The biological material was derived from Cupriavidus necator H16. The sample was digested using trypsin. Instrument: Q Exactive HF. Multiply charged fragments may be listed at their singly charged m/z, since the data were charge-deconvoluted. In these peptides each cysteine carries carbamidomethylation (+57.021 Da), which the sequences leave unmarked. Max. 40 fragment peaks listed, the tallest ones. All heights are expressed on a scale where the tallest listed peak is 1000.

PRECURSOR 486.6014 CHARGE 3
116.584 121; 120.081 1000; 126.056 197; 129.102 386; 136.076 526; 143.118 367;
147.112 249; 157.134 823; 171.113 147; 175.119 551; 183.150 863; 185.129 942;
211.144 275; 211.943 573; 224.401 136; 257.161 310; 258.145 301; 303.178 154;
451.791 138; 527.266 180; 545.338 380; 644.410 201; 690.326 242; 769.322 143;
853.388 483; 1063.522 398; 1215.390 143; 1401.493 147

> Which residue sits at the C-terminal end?
R, arginine.

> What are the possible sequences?
LALPPIYYSHQR - very high

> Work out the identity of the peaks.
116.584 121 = unassigned; 120.081 1000 = unassigned; 126.056 197 = unassigned; 129.102 386 = unassigned; 136.076 526 = imm Y; 143.118 367 = unassigned;
147.112 249 = unassigned; 157.134 823 = a2; 171.113 147 = unassigned; 175.119 551 = y1; 183.150 863 = internal LP-CO; 185.129 942 = b2;
211.144 275 = internal LP; 211.943 573 = unassigned; 224.401 136 = unassigned; 257.161 310 = unassigned; 258.145 301 = unassigned; 303.178 154 = y2;
451.791 138 = unassigned; 527.266 180 = y4; 545.338 380 = unassigned; 644.410 201 = unassigned; 690.326 242 = y5; 769.322 143 = unassigned;
853.388 483 = y6; 1063.522 398 = y8; 1215.390 143 = unassigned; 1401.493 147 = unassigned